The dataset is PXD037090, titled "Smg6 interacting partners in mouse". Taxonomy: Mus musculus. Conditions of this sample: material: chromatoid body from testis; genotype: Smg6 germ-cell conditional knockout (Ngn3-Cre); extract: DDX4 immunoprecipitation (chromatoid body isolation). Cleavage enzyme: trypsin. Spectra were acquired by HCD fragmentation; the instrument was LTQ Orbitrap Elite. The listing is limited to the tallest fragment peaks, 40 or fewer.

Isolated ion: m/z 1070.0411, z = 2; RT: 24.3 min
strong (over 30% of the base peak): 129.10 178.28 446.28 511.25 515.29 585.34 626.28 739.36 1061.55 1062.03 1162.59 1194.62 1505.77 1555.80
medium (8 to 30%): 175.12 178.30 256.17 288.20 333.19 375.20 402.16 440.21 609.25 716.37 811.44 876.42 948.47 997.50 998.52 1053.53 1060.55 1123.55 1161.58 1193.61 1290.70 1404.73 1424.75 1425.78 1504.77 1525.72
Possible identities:
1) FSATEVTNKTLAAEMQELR	90%
PTMs: none
Monoisotopic mass: 2138.0678 Da
Mass error: -0.1 ppm
Explained intensity: 10%
Backbone bonds with an ion: 6 of 18
From protein: Cell cycle and apoptosis regulator protein 2 (Ccar2, Q8VDP4)
Residues: 846-864
Precursor neutral mass: 2138.068 Da
Peak annotations: y10+ 1161.58; y13+ 1504.77; y7+ 876.42; y1+ 175.12; y9+ 1060.55; y2+ 288.20